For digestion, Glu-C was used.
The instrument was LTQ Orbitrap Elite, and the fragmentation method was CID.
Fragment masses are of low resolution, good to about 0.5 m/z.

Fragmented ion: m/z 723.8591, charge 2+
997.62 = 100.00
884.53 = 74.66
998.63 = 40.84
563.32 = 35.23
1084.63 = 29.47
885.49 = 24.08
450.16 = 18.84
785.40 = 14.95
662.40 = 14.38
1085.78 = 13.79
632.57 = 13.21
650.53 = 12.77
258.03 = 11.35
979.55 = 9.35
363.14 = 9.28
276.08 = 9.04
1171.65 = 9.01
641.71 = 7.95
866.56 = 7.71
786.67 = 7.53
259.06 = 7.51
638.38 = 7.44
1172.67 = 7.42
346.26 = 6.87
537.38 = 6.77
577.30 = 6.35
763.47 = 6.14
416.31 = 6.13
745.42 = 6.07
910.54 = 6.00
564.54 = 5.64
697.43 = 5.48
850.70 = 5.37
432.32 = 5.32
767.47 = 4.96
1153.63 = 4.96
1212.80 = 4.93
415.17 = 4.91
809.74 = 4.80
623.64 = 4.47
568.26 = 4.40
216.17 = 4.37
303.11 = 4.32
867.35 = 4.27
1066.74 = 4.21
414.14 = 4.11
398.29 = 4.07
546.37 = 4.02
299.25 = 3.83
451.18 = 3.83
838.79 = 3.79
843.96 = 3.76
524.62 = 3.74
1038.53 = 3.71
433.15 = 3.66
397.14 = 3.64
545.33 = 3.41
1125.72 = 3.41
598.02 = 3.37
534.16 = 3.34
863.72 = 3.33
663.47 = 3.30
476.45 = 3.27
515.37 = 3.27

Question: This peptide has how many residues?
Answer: 13 residues in total.

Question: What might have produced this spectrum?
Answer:
- FSSSKTFVLSSQE (99%)

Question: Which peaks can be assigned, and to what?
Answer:
997.62	b9+
884.53	b8+
998.63	b9+ isotope
563.32	y5+
1084.63	b10+
885.49	b8+ isotope
450.16	y4+
785.40	b7+
662.40	y6+
1085.78	b10+ isotope
650.53	y12++ or b12++
979.55	b9-H2O+
363.14	y3+
276.08	y2+
1171.65	b11+
866.56	b8-H2O+
638.38	b6+
1172.67	b11+ isotope
346.26	y3-NH3+
537.38	b5+
910.54	y8+
432.32	y4-H2O+
767.47	b7-H2O+
1153.63	b11-H2O+
1212.80	y11+
546.37	y5-NH3+
451.18	y4+ isotope
1038.53	y9+
545.33	y5-H2O+
1125.72	y10+
663.47	y6+ isotope

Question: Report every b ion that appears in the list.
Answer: b5, b6, b7, b8, b9, b10 and b11.

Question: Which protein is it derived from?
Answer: UPF0039 protein C11D3.02c (SPAC11D3.02c, Q10081), residues 106 to 118.

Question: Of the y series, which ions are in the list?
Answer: y2, y3, y4, y5, y6, y8, y9, y10 and y11.

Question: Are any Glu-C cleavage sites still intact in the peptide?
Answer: Missed cleavages: none.